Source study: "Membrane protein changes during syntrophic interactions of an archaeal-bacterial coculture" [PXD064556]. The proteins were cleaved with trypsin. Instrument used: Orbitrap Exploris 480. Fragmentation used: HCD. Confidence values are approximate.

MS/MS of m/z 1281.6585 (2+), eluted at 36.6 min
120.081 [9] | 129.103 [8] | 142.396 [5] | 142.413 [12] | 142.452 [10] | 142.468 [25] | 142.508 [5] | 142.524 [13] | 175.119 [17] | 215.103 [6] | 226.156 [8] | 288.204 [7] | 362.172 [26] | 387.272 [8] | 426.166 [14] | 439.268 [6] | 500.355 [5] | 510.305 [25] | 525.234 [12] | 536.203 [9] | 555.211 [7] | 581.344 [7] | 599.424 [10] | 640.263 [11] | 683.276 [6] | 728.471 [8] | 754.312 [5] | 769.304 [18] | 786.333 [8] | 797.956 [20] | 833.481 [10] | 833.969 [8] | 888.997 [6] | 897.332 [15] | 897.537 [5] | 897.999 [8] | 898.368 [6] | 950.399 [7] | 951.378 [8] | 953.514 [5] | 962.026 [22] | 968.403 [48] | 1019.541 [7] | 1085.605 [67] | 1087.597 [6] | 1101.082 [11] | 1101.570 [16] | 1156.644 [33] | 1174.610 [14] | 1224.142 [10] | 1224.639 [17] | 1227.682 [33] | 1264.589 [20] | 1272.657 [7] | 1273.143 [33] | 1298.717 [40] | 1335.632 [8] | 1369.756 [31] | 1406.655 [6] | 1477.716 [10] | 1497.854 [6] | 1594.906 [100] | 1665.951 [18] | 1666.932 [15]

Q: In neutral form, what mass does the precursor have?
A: M = (m/z − 1.00728) × 2 = 2561.302 Da.

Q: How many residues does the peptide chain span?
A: Residue count: 23.

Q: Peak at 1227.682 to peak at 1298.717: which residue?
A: Spacing 71.035 -> alanine (A), residue mass 71.037.

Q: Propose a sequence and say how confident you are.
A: DVFYDEQAPKAAAAPMEEVIVLR
Conf.: high, 99%

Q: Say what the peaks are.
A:
y1 175.119
y2 288.204
y3 387.272
y4 500.355
y5 599.424
y6 728.471
y9 1085.605
y10 1156.644
y11 1227.682
y12 1298.717
y13 1369.756
y14 1497.854
y15 1594.906
y15^2 797.956
y16 1665.951
y16^2 833.481
y18^2 962.026
y19^2 1019.541
y20^2 1101.082
y21^2 1174.610
y22^2 1224.142
b2 215.103
b3 362.172
b4 525.234
b5 640.263
b6 769.304
b8 968.403
b11 1264.589
b12 1335.632
b13 1406.655
b14 1477.716
y17-17^2 888.997
y18-17^2 953.514
b8-18 950.399
b8-17 951.378
precursor-18^2 1272.657
precursor-17^2 1273.143
int. PK 226.156
int. FYD 426.166
int. PKAAA 439.268
int. PKAAAA 510.305
int. YDEQ 536.203
int. FYDE 555.211
imm F 120.081
y22^2 M+1 1224.639

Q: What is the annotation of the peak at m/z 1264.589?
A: m/z 1264.589 corresponds to b11, i.e. the first 11 residues (DVFYDEQAPKA), charge 1+.

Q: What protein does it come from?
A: OmpA family protein (DVU_1422, Q72C62, Nitratidesulfovibrio vulgaris), residues 230 to 252.

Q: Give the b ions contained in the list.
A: b2, b3, b4, b5, b6, b8, b11, b12, b13 and b14.